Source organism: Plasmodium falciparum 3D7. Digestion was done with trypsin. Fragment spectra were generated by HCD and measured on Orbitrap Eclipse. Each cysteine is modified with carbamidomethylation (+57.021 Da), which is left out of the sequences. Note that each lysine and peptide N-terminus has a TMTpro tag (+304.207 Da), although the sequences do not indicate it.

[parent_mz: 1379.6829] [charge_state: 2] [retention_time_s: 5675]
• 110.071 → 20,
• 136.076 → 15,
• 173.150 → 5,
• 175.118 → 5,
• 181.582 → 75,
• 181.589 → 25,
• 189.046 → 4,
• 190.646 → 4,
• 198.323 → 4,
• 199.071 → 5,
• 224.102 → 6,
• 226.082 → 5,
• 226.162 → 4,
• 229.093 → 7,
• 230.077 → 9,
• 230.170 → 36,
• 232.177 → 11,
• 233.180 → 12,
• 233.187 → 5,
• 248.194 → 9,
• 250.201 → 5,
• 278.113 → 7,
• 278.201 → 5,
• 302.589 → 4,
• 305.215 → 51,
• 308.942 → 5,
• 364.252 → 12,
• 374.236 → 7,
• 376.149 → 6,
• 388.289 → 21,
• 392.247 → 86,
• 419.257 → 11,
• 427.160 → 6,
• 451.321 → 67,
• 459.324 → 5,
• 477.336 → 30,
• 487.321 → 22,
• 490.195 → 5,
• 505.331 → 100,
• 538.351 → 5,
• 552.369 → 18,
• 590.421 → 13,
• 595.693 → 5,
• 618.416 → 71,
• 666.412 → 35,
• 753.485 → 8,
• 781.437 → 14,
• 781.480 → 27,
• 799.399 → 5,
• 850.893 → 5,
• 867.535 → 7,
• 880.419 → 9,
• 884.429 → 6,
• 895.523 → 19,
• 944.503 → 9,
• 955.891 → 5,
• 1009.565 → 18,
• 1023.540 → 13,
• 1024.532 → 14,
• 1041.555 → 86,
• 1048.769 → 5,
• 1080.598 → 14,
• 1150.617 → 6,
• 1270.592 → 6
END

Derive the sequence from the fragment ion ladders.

In neutral form, the 2+ precursor at m/z 1379.6829 has a mass of 2757.351 Da.

The y-ion series, read from the C-terminus, with a start of 19.018 (water plus a proton):
y1 451.321: +432.303 = K(+304.21)
y2 552.369: +101.048 = T
y3 666.412: +114.043 = N
y4 781.437: +115.025 = D
y5 944.503: +163.066 = Y
y6 1041.555: +97.052 = P
Difference between MH+ and the last y ion: 1716.80 = an open gap

The b series is read from the N-terminus and starts from a proton (1.007):
b1 392.247: +391.240 = S with the terminal +304.21
b2 505.331: +113.084 = L/I
b3 618.416: +113.085 = L/I
b4 781.480: +163.064 = Y
b5 895.523: +114.043 = N
b6 1009.565: +114.042 = N
b7 1080.598: +71.033 = A

Between the cleavages of b 1080.598 and y 1041.555, by the precursor mass: 637.21 = an open gap

Sequence with mass gaps: SLLYNNA<637.21>PYDNTK. L is written for L/I.

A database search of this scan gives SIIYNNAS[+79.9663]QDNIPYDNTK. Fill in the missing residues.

S[+79.9663]QDNI weighs 637.211, for the gap of 637.21.
Calculated mass 2757.351 Da; observed 2757.351 Da.

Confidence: high
Identified fragments:
ion	m/z
y1	451.32
y2	552.37
y3	666.41
y4	781.44
y5	944.50
y6	1041.56
b1	392.25
b2	505.33
b3	618.42
b4	781.48
b5	895.52
b6	1009.57
b7	1080.60
y6-H2O	1023.54
y6-NH3	1024.53
b2-H2O	487.32
a1	364.25
a2	477.34
a3	590.42
a4	753.49
int NN	229.09
int DN	230.08
int YN	278.11
int PYD	376.15
int PYDN	490.20
imm Y	136.08
whole tag	305.22